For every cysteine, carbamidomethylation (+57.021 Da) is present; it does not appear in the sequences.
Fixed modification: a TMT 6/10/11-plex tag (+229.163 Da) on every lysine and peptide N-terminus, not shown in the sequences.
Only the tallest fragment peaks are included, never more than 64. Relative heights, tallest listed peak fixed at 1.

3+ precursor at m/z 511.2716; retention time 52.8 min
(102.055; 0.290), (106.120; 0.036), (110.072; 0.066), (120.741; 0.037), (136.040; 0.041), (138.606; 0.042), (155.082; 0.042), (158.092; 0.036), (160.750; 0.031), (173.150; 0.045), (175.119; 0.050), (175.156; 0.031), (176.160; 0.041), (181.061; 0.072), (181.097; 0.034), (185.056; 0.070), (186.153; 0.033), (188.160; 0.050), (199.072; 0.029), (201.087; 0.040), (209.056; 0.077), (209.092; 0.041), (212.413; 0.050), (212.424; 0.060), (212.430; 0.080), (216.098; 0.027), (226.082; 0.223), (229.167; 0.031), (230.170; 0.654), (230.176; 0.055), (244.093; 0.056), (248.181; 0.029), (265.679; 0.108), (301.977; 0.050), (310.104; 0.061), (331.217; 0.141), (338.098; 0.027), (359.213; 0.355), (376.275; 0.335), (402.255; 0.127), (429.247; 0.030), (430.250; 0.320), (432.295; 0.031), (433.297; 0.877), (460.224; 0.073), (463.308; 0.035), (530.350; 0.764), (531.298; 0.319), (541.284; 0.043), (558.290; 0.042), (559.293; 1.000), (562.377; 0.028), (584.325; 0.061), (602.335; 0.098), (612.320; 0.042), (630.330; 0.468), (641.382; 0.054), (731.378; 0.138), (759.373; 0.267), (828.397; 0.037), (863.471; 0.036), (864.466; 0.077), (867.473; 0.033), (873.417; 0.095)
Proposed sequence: EAEAENEPGK [high, 99%]
Monoisotopic mass: 1530.7931 Da | Mass error: -0.1 ppm | Share of listed intensity explained: 79% | Precursor neutral mass: 1530.793 Da
Ions assigned:
m/z 102.055: immonium E
m/z 155.082: int(PG)
m/z 201.087: int(AE)
m/z 216.098: int(EN-CO)
m/z 226.082: int(EN-H2O)
m/z 230.170: cleaved tag
m/z 244.093: int(EN)
m/z 265.679: y3++
m/z 331.217: a1
m/z 359.213: b1
m/z 376.275: y1
m/z 402.255: a2
m/z 430.250: b2
m/z 433.297: y2
m/z 530.350: y3
m/z 531.298: a3
m/z 541.284: b3-H2O
m/z 559.293: b3
m/z 602.335: a4
m/z 612.320: b4-H2O
m/z 630.330: b4
m/z 641.382: y4-H2O
m/z 731.378: a5
m/z 759.373: b5
m/z 873.417: b6

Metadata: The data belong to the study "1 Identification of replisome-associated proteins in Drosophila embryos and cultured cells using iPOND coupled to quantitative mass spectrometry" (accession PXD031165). The analysed material came from Drosophila melanogaster. Conditions of this sample: material: whole embryos; time: 3-5 h after egg laying (post-MZT); extract: iPOND streptavidin pull-down of EdU-labelled nascent chromatin; multiplexed conditions: EdU pulse and thymidine chase replicates. The proteins were cleaved with trypsin. The peptide ions were fragmented by HCD.